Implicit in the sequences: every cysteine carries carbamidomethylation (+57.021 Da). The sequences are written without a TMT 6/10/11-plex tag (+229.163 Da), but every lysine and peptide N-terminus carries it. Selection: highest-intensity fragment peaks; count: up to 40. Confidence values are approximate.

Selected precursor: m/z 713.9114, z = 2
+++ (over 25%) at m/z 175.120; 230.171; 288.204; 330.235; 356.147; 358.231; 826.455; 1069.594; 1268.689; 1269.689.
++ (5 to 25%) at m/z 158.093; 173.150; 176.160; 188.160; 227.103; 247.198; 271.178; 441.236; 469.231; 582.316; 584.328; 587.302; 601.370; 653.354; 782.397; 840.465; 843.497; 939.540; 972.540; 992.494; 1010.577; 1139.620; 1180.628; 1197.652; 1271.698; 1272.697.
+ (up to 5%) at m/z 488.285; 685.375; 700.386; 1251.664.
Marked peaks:
y1-NH3	158.093
y1	175.120
internal PE	227.103
whole tag	230.171
y2-NH3	271.178
y2	288.204
a1	330.235
internal PEE	356.147
b1	358.231
internal PEEI	469.231
y4	488.285
internal PEEIL	582.316
b3	584.328
y5	601.370
internal PEEILA	653.354
b5	826.455
y7	843.497
b6	939.540
y8	972.540
b7	1010.577
y9	1069.594
b8	1139.620
Rank 1: QPEEILAEIR
Estimated probability: 0.99
Alternative assignments: none
PTMs: only the fixed ones | Calculated monoisotopic mass: 1425.8030 Da | Precursor mass error: +3.7 ppm | From protein: tRNA-2-methylthio-N(6)-dimethylallyladenosine synthase (miaB, Q24X58) | Position in protein: 182-191 | Residues whose order the peaks leave open: E4-I5

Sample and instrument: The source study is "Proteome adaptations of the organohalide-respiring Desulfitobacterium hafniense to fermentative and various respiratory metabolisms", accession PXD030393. The sample was prepared from Desulfitobacterium hafniense DCB-2. Sample conditions: strain: DCB-2; material: cells; extract: OFF-Gel peptide fraction; fraction: 01. Protease for the digest: trypsin. Instrument = Orbitrap Fusion Lumos; fragmentation = HCD.